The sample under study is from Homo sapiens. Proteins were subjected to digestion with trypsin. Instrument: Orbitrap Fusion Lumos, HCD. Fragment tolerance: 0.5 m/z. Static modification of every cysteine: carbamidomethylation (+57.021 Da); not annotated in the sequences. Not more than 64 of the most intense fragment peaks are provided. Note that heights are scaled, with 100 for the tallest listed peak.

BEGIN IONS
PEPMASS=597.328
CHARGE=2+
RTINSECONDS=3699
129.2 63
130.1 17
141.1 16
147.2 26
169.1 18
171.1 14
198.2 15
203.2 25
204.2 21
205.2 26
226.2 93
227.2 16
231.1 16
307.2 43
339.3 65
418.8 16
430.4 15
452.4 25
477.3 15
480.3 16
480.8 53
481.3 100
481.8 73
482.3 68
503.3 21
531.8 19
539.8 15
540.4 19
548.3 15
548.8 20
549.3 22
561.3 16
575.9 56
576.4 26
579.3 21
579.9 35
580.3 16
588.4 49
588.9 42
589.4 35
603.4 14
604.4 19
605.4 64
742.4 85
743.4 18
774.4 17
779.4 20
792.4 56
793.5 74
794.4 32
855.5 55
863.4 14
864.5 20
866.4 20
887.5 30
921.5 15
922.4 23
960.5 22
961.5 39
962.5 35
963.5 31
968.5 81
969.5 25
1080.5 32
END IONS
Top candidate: PQLLHGAGICK (confident)
Mods: only the fixed ones
Elemental formula: C52H88N16O14S
Monoisotopic mass: 1192.6387 Da
Cleavages seen: 10 of 10
Species: Homo sapiens
Measured neutral mass: 1192.641 Da
Peptide ends: one end was not made by the enzyme
Order not shown by the fragments: none
Fragment annotation:
m/z 147.2: y1
m/z 307.2: y2
m/z 477.3: y4
m/z 548.3: y5
m/z 605.4: y6
m/z 742.4: y7
m/z 855.5: y8
m/z 968.5: y9
m/z 548.8: y10^2
m/z 226.2: b2
m/z 339.3: b3
m/z 452.4: b4
m/z 774.4: b8
m/z 887.5: b9
m/z 129.2: y1-18
m/z 198.2: a2
m/z 588.4: precursor-18^2
m/z 743.4: y7 13C
m/z 969.5: y9 13C